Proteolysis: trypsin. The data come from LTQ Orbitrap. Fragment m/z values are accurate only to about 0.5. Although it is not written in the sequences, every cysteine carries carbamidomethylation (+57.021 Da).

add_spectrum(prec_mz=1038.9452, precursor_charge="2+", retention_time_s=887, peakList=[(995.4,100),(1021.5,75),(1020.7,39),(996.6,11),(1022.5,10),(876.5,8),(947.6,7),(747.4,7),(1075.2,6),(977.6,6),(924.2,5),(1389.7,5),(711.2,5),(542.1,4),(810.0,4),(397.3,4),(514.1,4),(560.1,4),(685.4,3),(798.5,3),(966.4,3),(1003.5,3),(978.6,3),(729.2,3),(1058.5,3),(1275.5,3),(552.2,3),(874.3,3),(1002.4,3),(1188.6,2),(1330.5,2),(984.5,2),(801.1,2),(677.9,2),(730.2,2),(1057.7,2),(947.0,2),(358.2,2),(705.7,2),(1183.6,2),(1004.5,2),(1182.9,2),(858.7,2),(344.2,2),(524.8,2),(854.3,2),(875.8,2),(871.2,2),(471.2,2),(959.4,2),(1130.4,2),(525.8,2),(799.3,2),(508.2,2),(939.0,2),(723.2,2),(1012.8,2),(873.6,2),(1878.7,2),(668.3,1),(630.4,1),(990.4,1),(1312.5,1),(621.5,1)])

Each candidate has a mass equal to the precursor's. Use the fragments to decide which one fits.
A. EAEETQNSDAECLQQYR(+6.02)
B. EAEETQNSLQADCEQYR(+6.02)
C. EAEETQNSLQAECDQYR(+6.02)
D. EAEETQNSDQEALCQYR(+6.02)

Choose C, EAEETQNSLQAECDQYR(+6.02). b and y ions matched in the spectrum: 12 for A, 13 for B, 15 for C and 9 for D.

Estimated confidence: 99%
Peak labels: {"344.2": "y2", "542.1": "b5-18", "560.1": "b5", "747.4": "y5", "801.1": "y13-18^2+", "810.0": "y13^2+", "874.3": "y14^2+", "876.5": "y6", "947.6": "y7", "984.5": "b9-18", "1002.4": "b9", "1058.5": "y8-17", "1188.6": "y9", "1275.5": "y10", "1330.5": "b12", "1389.7": "y11"}